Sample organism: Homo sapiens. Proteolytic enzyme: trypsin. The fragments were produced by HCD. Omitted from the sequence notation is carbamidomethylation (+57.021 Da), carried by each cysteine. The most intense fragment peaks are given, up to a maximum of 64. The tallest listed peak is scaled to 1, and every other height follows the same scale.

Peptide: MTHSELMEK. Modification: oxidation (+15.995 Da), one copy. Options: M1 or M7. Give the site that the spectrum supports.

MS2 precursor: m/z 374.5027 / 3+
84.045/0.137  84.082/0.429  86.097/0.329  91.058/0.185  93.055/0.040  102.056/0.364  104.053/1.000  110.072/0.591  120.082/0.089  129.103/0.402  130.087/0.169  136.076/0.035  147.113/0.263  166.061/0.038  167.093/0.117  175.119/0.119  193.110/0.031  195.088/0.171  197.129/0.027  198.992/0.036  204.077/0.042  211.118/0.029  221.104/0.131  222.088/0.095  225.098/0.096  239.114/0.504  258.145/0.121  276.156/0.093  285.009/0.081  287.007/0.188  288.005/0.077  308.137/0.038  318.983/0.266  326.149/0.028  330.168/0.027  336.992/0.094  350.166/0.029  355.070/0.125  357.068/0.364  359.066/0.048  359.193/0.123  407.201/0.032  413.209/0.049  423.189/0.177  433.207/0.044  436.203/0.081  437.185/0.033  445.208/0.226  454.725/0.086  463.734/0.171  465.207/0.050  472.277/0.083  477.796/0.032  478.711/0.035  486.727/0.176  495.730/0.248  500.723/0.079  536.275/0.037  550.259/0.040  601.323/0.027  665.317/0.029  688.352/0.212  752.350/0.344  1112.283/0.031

M7, not M1, is consistent with y7^2+ at 445.208, y8^2+ at 495.730 and y6 at 752.350. The site of modification is M7; the peptide is MTHSELM(ox)EK.

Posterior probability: 99%
Fragment matches:
147.11 → y1
276.16 → y2
423.19 → y3
536.28 → y4
665.32 → y5
752.35 → y6
445.21 → y7^2+
495.73 → y8^2+
129.10 → y1-18
130.09 → y1-17
258.15 → y2-18
359.19 → y3-64
472.28 → y4-64
601.32 → y5-64
688.35 → y6-64
413.21 → y7-64^2+
436.20 → y7-18^2+
463.73 → y8-64^2+
486.73 → y8-18^2+
211.12 → internal TH-28
221.10 → internal TH-18
225.10 → internal HS
239.11 → internal TH
308.14 → internal THS-18
326.15 → internal THS
330.17 → internal SEL
84.05 → immonium E-18
84.08 → immonium K-17
86.10 → immonium L/I
102.06 → immonium E
104.05 → immonium M
110.07 → immonium H